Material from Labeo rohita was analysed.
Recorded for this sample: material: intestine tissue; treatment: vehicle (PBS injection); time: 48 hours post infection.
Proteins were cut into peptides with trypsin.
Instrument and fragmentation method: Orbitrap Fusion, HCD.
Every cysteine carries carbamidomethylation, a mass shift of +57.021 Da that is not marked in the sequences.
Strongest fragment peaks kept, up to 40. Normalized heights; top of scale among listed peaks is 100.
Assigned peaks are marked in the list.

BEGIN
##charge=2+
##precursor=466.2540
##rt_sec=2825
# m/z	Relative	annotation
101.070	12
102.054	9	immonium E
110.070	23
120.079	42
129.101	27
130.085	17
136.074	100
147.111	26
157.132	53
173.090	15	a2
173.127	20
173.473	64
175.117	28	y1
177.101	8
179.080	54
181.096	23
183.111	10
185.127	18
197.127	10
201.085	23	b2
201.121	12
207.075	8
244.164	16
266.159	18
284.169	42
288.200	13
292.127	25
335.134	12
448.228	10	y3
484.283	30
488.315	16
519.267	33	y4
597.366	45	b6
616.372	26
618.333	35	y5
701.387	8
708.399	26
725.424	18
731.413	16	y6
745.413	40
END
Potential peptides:
1. AEIVALCR (confidence 99%)
Modifications: only the fixed ones
Chemical formula: C39H70N12O12S
Precursor error: -2.4 ppm
Observed mass: 930.493 Da